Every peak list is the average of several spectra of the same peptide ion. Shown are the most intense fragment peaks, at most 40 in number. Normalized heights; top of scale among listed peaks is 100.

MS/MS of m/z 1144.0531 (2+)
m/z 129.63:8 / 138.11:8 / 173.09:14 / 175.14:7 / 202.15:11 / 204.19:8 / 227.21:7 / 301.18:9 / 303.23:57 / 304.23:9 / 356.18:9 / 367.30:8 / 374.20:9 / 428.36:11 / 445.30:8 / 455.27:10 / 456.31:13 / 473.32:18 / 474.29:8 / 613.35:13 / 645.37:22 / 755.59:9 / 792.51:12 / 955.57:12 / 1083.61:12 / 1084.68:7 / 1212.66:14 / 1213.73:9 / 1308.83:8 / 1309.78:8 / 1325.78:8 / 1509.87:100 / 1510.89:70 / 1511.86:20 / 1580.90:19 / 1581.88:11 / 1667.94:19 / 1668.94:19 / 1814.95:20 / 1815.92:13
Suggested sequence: TASNVFSAPSLEQYFGGLDQR
Certainty: 99%
Elemental formula: C101H151N27O34
Matched intensity: 79%
Peak identities: b2 (173.09) | y1 (175.14) | y2 (303.23) | b4-H2O (356.18) | b4 (374.20) | a5 (445.30) | b5-H2O (455.27) | b5-NH3 (456.31) | b5 (473.32) | y6 (645.37) | y13++ (755.59) | y7 (792.51) | y8 (955.57) | y9 (1083.61) | y9 iso1 (1084.68) | y10 (1212.66) | y10 iso1 (1213.73) | y11 (1325.78) | y13 (1509.87) | y13 iso1 (1510.89) | y14 (1580.90) | y14 iso1 (1581.88) | y15 (1667.94) | y15 iso1 (1668.94) | y16 (1814.95) | y16 iso1 (1815.92)

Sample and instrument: organism=Zea mays. Fragmentation method: HCD. Fragment tolerance: 0.5 m/z.